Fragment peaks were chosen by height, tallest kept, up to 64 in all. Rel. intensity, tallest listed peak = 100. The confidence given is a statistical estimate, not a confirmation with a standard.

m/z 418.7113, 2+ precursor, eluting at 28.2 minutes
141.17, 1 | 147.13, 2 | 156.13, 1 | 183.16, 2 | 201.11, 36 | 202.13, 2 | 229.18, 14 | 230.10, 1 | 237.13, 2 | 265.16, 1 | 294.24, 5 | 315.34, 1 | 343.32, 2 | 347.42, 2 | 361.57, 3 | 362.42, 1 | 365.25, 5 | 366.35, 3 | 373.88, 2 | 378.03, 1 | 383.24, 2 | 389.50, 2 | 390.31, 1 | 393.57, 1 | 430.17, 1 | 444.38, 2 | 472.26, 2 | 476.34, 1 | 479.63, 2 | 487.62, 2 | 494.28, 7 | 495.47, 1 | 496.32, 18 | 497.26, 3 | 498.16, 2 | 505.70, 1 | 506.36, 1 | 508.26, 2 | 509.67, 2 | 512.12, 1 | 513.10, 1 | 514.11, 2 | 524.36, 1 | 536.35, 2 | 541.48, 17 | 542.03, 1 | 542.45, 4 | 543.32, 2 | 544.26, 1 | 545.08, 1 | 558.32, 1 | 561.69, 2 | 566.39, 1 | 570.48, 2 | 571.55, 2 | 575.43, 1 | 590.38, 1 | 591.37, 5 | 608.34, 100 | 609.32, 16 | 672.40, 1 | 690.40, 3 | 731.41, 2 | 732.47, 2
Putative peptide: DINEAFK
Estimated probability: 99%
Modifications: none
Formula: C37H57N9O13
Error: +0.6 ppm
Cleavages seen: 5 of 6
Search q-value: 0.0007
Neutral mass: 835.408 Da
Residues the ladder does not order: D1-I2
Marked peaks: 294.24: y2+ +FK, 365.25: y3+ +A, 494.28: y4+ +E, 608.34: y5+ +N, 229.18: b2+ +DI, 543.32: b5+ +NEA, 690.40: b6+ +F, 591.37: y5-NH3+, 201.11: a2+, 495.47: y4+ iso1, 609.32: y5+ iso1

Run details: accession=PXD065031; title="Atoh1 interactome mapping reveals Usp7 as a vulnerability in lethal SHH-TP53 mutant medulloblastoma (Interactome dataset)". The sample under study is from Mus musculus. Tumor lysate (TAP buffer) tandem affinity purified with anti-Flag M2 then anti-HA beads; on-bead trypsin digestion; MudPIT analysis on Easy nano-LC coupled to LTQ Orbitrap Velos. Sample details: material: SHH medulloblastoma tumor; health: SHH medulloblastoma; extract: Flag/HA tandem affinity purification, on-bead trypsin digest. Cleavage enzyme: trypsin. Note that the data were acquired on LTQ Orbitrap Velos with CID fragmentation. Low-resolution MS/MS; allow 0.5 m/z on fragment masses.